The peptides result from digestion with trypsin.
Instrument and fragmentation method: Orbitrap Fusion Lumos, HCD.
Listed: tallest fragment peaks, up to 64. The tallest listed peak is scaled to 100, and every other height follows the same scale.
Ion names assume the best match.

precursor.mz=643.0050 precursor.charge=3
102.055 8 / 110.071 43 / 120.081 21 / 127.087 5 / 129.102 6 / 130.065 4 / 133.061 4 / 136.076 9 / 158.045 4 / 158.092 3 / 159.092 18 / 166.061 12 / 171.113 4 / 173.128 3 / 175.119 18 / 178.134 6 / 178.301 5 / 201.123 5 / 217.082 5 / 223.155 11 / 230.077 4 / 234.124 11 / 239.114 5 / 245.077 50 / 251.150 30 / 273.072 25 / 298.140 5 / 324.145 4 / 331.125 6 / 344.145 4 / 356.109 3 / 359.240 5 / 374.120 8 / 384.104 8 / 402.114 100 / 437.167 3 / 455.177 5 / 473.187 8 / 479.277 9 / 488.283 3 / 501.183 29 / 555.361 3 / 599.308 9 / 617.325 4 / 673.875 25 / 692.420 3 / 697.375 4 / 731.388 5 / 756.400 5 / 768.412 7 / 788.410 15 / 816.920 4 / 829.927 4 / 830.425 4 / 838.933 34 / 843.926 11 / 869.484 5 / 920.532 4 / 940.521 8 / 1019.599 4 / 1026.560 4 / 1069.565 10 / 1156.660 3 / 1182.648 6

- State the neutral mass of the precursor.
  Computed: 1925.993 Da. Method: (m/z − 1.00728) × 3.

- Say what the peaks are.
  y1 +R (175.119); y3 +LA (359.240); y4 +E (488.283); y5 +E (617.325); y8²⁺ +AIR (479.277); y11²⁺ +FLE (673.875); y12²⁺ +D (731.388); y13²⁺ +N (788.410); y14²⁺ +T (838.933); b2 +LH (251.150); y1-NH3 (158.092); y5-H2O (599.308); y6-NH3 (756.400); y7-NH3 (869.484); y8-NH3 (940.521); y9-NH3 (1069.565); y10-NH3 (1182.648); y14-H2O²⁺ (829.927); y14-NH3²⁺ (830.425); a2 (223.155); internal TND (331.125); immonium E (102.055); immonium H (110.071); immonium F (120.081)

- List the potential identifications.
  LHTNDFLEAIREELAR (0.99)

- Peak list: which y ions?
  y1, y3, y4, y5, y8, y11, y12, y13 and y14.

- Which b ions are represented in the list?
  b2.